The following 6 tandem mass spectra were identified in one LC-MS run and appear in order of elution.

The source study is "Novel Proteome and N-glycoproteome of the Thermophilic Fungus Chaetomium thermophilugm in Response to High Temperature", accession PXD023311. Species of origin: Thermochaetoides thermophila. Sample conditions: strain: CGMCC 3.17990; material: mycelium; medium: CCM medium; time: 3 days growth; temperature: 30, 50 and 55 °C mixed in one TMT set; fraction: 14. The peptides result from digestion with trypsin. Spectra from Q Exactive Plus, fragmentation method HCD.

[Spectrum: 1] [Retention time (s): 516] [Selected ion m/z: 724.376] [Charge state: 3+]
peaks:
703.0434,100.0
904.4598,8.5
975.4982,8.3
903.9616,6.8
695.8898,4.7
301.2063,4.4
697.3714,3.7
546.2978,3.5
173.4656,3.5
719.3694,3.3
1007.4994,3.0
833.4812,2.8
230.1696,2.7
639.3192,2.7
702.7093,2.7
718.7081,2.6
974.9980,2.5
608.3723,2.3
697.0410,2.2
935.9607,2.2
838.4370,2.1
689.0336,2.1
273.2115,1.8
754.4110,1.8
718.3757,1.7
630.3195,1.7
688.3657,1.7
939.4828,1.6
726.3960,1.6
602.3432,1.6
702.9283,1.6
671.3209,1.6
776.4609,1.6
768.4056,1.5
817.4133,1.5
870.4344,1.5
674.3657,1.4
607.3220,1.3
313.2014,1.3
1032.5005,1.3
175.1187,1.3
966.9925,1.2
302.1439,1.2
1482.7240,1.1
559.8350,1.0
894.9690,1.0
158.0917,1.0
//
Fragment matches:
* 175.1187 = y(1)
* 935.9607 = y(19)(2+)
* 301.2063 = b(1)
* 313.2014 = b(4)(2+)
* 602.3432 = b(10)(2+)
* 674.3657 = b(12)(2+)
* 768.4056 = b(14)(2+)
* 870.4344 = b(16)(2+)
* 158.0917 = y(1)-NH3
* 302.1439 = y(3)-NH3
* 817.4133 = y(9)-CH4SO
* 1032.5005 = y(11)-CH4SO
* 1482.7240 = y(16)-CH4SO
* 903.9616 = y(19)-CH4SO(2+)
* 608.3723 = b(4)-NH3
* 776.4609 = b(6)-NH3
* 833.4812 = b(7)-NH3
* 273.2115 = a(1)
* 703.0434 = prec-CH4SO(3+)
* 718.3757 = prec-H2O(3+)
* 718.7081 = prec-NH3(3+)
* 230.1696 = cleaved tag
* 904.4598 = y(19)-CH4SO(2+) iso1
Top candidate: [+229.1629]-APARPAGPQQSGSTM[+15.9949]GLSGR (prob. 90%)
Calculated mass: 2170.1116 Da | Matched intensity: 72% | Source protein: LsmAD domain-containing protein (CTHT_0015730, G0S224) | Taxon: Chaetomium thermophilum | Neutral mass: 2170.106 Da

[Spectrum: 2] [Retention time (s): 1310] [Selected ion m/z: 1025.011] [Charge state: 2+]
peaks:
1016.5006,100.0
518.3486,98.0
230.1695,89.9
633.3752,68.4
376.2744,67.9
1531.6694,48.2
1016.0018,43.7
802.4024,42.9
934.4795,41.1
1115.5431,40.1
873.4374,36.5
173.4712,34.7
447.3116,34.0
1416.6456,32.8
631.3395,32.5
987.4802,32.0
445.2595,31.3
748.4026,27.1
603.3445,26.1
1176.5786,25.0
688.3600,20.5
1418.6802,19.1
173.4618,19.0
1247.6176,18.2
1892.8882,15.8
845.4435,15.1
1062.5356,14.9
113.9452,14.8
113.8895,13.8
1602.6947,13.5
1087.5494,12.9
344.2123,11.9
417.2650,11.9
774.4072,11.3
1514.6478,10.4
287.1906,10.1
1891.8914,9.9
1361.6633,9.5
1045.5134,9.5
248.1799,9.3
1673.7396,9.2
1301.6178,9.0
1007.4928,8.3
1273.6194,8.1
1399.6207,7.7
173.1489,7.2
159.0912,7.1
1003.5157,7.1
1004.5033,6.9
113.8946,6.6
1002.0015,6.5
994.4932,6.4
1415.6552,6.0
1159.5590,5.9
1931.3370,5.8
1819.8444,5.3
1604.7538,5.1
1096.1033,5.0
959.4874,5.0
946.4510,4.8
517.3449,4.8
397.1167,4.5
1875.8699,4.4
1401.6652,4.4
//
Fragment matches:
* 376.2744 = y(1)
* 447.3116 = y(2)
* 518.3486 = y(3)
* 633.3752 = y(4)
* 748.4026 = y(5)
* 934.4795 = y(6)
* 1062.5356 = y(7)
* 1176.5786 = y(8)
* 1247.6176 = y(9)
* 1361.6633 = y(10)
* 1418.6802 = y(11)
* 1604.7538 = y(12)
* 287.1906 = b(1)
* 344.2123 = b(2)
* 445.2595 = b(3)
* 631.3395 = b(4)
* 688.3600 = b(5)
* 802.4024 = b(6)
* 873.4374 = b(7)
* 987.4802 = b(8)
* 1115.5431 = b(9)
* 1301.6178 = b(10)
* 1416.6456 = b(11)
* 1531.6694 = b(12)
* 1602.6947 = b(13)
* 1673.7396 = b(14)
* 1045.5134 = y(7)-NH3
* 1159.5590 = y(8)-NH3
* 1401.6652 = y(11)-NH3
* 1399.6207 = b(11)-NH3
* 1514.6478 = b(12)-NH3
* 417.2650 = a(3)
* 603.3445 = a(4)
* 774.4072 = a(6)
* 845.4435 = a(7)
* 959.4874 = a(8)
* 1087.5494 = a(9)
* 1273.6194 = a(10)
* 1016.0018 = prec-H2O(2+)
* 1016.5006 = prec-NH3(2+)
* 159.0912 = immonium W
* 230.1695 = cleaved tag
Top candidate: [+229.1629]-GGTWGNANQWDDAAK[+229.1629] (prob. 99%)
Calculated mass: 2048.0117 Da | Matched intensity: 85% | Source protein: N-acetylmuramoyl-L-alanine amidase (CTHT_0004320, G0RZV3) | Taxon: Chaetomium thermophilum | Neutral mass: 2048.007 Da

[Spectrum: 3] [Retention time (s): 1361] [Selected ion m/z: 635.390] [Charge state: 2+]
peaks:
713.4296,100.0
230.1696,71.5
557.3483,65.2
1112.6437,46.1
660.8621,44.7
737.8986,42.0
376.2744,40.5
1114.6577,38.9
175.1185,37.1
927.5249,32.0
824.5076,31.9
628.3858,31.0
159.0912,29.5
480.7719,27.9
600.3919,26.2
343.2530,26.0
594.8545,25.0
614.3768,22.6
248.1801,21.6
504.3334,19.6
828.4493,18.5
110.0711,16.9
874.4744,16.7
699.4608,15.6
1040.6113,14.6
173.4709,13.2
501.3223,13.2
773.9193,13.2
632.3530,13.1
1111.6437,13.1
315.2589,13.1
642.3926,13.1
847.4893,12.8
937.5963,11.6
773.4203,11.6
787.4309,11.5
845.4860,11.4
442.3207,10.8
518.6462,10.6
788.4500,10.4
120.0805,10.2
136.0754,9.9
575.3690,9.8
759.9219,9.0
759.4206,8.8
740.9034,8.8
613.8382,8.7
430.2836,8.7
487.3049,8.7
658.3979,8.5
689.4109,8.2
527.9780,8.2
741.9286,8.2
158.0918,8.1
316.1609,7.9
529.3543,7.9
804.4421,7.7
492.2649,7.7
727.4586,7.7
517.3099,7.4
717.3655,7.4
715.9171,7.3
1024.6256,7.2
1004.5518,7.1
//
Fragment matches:
* 175.1185 = y(1)
* 642.3926 = y(6)
* 713.4296 = y(7)
* 828.4493 = y(8)
* 927.5249 = y(9)
* 343.2530 = b(1)
* 442.3207 = b(2)
* 557.3483 = b(3)
* 628.3858 = b(4)
* 824.5076 = b(6)
* 937.5963 = b(7)
* 1024.6256 = b(8)
* 158.0918 = y(1)-NH3
* 316.1609 = y(3)-NH3
* 315.2589 = a(1)
* 529.3543 = a(3)
* 230.1696 = cleaved tag
Top candidate: [+229.1629]-LVDAPVLSAR (prob. 99%)
Calculated mass: 1268.7655 Da | Matched intensity: 40% | Source protein: Pro-apoptotic serine protease NMA111 (CTHT_0039280, G0S3Y1) | Taxon: Chaetomium thermophilum | Neutral mass: 1268.765 Da
Probably mixed in: [+229.1629]-VTAVVAGAGTGGTITGIAR/3 at m/z 634.37, with b(2) 430.2836, b(3) 501.3223, y(5) 517.3099, b(4) 600.3919, b(5) 699.4608, y(9) 845.4860

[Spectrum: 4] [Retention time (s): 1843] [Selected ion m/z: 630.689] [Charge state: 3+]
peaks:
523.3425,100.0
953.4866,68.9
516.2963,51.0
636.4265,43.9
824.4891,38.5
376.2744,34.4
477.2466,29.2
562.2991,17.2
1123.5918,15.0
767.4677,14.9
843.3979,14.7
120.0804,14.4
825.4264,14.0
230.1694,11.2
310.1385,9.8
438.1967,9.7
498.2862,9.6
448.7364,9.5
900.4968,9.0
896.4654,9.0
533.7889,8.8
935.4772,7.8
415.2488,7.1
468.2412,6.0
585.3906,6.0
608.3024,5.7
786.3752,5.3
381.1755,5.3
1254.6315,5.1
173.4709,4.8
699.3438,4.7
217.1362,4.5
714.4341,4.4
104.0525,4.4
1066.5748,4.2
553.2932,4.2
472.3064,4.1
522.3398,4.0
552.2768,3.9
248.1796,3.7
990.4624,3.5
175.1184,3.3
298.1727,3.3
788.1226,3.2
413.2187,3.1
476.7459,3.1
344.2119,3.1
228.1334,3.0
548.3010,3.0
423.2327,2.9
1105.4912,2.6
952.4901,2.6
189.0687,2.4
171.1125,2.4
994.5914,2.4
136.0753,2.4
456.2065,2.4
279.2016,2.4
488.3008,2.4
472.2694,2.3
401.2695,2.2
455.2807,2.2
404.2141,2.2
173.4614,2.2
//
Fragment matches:
* 376.2744 = y(1)
* 523.3425 = y(2)
* 636.4265 = y(3)
* 767.4677 = y(4)
* 824.4891 = y(5)
* 994.5914 = y(7)
* 344.2119 = b(1)
* 415.2488 = b(2)
* 516.2963 = b(3)
* 825.4264 = b(6)
* 896.4654 = b(7)
* 953.4866 = b(8)
* 1066.5748 = b(9)
* 1123.5918 = b(10)
* 1254.6315 = b(11)
* 498.2862 = b(3)-H2O
* 935.4772 = b(8)-H2O
* 488.3008 = a(3)
* 171.1125 = internal GL
* 189.0687 = internal GM
* 228.1334 = internal GLG
* 310.1385 = internal PPD
* 381.1755 = internal PPDA
* 438.1967 = internal PPDAG
* 104.0525 = immonium M
* 120.0804 = immonium F
* 230.1694 = cleaved tag
Top candidate: [+229.1629]-NATPPDAGLGMIFK[+229.1629] (prob. 99%)
Calculated mass: 1889.0487 Da | Matched intensity: 71% | Source protein: GTPase-activating protein gyp2-like protein (CTHT_0007900, G0RZW8) | Taxon: Chaetomium thermophilum | Neutral mass: 1889.045 Da

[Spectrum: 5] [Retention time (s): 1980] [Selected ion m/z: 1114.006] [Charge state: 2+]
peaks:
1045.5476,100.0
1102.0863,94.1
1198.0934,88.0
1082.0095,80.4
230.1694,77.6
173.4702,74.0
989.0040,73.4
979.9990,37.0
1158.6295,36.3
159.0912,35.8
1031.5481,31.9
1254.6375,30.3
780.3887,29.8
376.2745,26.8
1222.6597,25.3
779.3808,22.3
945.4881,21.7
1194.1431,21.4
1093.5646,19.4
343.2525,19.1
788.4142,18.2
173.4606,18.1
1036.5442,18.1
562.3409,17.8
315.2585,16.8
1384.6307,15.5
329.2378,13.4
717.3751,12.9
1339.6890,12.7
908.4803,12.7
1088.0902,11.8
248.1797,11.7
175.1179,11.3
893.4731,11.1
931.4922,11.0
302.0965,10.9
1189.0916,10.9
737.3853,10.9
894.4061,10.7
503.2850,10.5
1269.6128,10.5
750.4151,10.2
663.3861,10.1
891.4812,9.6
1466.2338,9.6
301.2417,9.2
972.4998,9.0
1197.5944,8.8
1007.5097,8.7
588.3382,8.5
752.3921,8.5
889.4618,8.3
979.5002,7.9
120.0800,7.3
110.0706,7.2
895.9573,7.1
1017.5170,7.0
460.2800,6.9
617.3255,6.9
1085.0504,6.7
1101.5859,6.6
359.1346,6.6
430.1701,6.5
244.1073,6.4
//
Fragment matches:
* 175.1179 = y(1)
* 343.2525 = b(1)
* 503.2850 = b(2)
* 617.3255 = b(4)
* 780.3887 = b(5)
* 893.4731 = b(6)
* 1007.5097 = b(7)
* 1269.6128 = b(9)
* 1384.6307 = b(10)
* 779.3808 = y(6)-CH4SO
* 894.4061 = y(7)-CH4SO
* 315.2585 = a(1)
* 752.3921 = a(5)
* 1082.0095 = prec-CH4SO(2+)
* 120.0800 = immonium F
* 159.0912 = immonium W
* 230.1694 = cleaved tag
Top candidate: [+229.1629]-IC[+57.0215]GGYINFDDFM[+15.9949]STWR (prob. 90%)
Calculated mass: 2226.0077 Da | Matched intensity: 27% | Source protein: trimethyllysine dioxygenase (CTHT_0067480, G0SGT3) | Taxon: Chaetomium thermophilum | Neutral mass: 2225.997 Da

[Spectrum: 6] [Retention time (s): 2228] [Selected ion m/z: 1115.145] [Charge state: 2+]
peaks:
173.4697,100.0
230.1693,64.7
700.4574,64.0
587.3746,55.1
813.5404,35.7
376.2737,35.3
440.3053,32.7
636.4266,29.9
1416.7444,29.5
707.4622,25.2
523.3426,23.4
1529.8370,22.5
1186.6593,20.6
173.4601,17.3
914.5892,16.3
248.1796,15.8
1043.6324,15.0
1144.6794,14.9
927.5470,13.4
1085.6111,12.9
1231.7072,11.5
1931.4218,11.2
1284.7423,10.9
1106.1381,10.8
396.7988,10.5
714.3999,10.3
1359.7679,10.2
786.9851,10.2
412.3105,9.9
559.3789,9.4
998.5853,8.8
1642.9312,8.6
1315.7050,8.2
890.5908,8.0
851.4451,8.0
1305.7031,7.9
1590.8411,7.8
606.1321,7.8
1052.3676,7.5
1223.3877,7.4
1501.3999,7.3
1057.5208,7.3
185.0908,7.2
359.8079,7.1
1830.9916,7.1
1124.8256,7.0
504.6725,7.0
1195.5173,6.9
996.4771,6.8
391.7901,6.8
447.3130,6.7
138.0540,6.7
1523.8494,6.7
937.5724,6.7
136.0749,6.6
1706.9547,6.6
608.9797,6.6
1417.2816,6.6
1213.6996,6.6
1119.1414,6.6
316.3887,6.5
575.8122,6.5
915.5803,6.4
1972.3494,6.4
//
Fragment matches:
* 376.2737 = y(1)
* 523.3426 = y(2)
* 636.4266 = y(3)
* 707.4622 = y(4)
* 927.5470 = y(6)
* 998.5853 = y(7)
* 1085.6111 = y(8)
* 1186.6593 = y(9)
* 1315.7050 = y(10)
* 1416.7444 = y(11)
* 1529.8370 = y(12)
* 1642.9312 = y(13)
* 440.3053 = b(2)
* 587.3746 = b(3)
* 700.4574 = b(4)
* 813.5404 = b(5)
* 914.5892 = b(6)
* 1043.6324 = b(7)
* 1144.6794 = b(8)
* 1231.7072 = b(9)
* 1359.7679 = b(11)
* 1706.9547 = b(14)
* 1213.6996 = b(9)-H2O
* 1284.7423 = b(10)-H2O
* 412.3105 = a(2)
* 559.3789 = a(3)
* 1106.1381 = prec-H2O(2+)
* 136.0749 = immonium Y
* 230.1693 = cleaved tag
Top candidate: [+229.1629]-PLFILTETSAGYALFK[+229.1629] (prob. 99%)
Calculated mass: 2228.2862 Da | Matched intensity: 62% | Source protein: Nucleolar protein 58 (CTHT_0006520, G0RYF6) | Taxon: Chaetomium thermophilum | Neutral mass: 2228.275 Da